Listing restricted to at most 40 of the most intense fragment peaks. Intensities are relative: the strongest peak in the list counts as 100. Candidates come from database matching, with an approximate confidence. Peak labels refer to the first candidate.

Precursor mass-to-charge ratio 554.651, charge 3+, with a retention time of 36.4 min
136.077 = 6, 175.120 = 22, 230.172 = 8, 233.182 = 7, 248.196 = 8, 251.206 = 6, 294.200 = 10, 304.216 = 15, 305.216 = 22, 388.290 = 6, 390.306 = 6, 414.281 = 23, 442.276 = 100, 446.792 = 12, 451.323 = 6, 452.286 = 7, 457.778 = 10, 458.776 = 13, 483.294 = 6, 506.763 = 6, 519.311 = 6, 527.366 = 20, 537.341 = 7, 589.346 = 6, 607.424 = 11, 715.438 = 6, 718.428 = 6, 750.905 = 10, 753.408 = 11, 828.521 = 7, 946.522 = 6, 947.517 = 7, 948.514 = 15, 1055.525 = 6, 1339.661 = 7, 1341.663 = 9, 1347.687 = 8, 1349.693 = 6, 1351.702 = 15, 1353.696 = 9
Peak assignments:
305.22 → whole tag
175.12 → y1
304.22 → y2^2
607.42 → y2
452.29 → b1
1055.53 → b6
136.08 → Imm-Y
589.35 → b2
Peptide: [+304.2071]-FHTSYDK[+304.2071]R, probability 95%
PTMs: a TMTpro tag on the N-terminus and a TMTpro tag on K7
Cleavages seen: 4 of 7
Measured neutral mass: 1660.931 Da
Residues whose order the peaks leave open: T3-D6

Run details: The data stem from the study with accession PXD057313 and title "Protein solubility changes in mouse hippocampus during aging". The origin of the sample is Mus musculus. Conditions of this sample: run type: fraction series; material: hippocampus; fraction: 12. Cleavage enzyme: trypsin. How were the spectra acquired? On Orbitrap Exploris 480, using HCD.